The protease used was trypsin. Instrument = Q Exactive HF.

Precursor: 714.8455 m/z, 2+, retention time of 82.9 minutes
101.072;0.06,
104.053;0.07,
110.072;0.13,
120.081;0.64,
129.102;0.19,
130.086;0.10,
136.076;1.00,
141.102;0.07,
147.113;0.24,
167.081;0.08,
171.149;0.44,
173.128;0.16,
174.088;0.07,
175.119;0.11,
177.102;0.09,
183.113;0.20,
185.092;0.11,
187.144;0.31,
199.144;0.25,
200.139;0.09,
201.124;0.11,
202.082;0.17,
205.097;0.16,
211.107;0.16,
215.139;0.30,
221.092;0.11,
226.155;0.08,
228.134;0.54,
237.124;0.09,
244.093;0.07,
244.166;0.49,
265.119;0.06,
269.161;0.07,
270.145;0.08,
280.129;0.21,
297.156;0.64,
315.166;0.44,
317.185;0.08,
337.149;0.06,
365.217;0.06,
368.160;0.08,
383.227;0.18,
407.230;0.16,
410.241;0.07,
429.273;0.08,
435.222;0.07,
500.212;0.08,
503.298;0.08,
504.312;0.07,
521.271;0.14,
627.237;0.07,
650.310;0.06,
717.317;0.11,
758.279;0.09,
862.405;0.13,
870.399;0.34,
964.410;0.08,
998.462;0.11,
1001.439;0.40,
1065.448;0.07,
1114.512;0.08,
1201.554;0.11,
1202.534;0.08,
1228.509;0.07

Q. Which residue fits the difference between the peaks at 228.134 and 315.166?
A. That is a gap of 87.032, so it matches serine (S) (residue mass 87.032).

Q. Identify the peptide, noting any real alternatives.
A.
1. INSIMGYENYPK (99%)

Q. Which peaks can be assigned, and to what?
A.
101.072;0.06 unassigned,
104.053;0.07 imm(M),
110.072;0.13 unassigned,
120.081;0.64 unassigned,
129.102;0.19 y1-H2O+,
130.086;0.10 y1-NH3+,
136.076;1.00 imm(Y),
141.102;0.07 unassigned,
147.113;0.24 y1+,
167.081;0.08 unassigned,
171.149;0.44 unassigned,
173.128;0.16 internal SI-CO,
174.088;0.07 internal NS-CO,
175.119;0.11 unassigned,
177.102;0.09 unassigned,
183.113;0.20 internal SI-H2O,
185.092;0.11 unassigned,
187.144;0.31 unassigned,
199.144;0.25 unassigned,
200.139;0.09 a2+,
201.124;0.11 internal SI,
202.082;0.17 internal NS,
205.097;0.16 unassigned,
211.107;0.16 b2-NH3+,
215.139;0.30 unassigned,
221.092;0.11 internal GY,
226.155;0.08 y2-H2O+,
228.134;0.54 b2+,
237.124;0.09 unassigned,
244.093;0.07 internal EN,
244.166;0.49 y2+,
265.119;0.06 unassigned,
269.161;0.07 unassigned,
270.145;0.08 unassigned,
280.129;0.21 unassigned,
297.156;0.64 b3-H2O+,
315.166;0.44 b3+,
317.185;0.08 unassigned,
337.149;0.06 unassigned,
365.217;0.06 unassigned,
368.160;0.08 unassigned,
383.227;0.18 unassigned,
407.230;0.16 y3+,
410.241;0.07 b4-H2O+,
429.273;0.08 unassigned,
435.222;0.07 unassigned,
500.212;0.08 unassigned,
503.298;0.08 unassigned,
504.312;0.07 unassigned,
521.271;0.14 y4+,
627.237;0.07 unassigned,
650.310;0.06 y5+,
717.317;0.11 unassigned,
758.279;0.09 unassigned,
862.405;0.13 unassigned,
870.399;0.34 y7+,
964.410;0.08 unassigned,
998.462;0.11 unassigned,
1001.439;0.40 y8+,
1065.448;0.07 unassigned,
1114.512;0.08 unassigned,
1201.554;0.11 y10+,
1202.534;0.08 unassigned,
1228.509;0.07 unassigned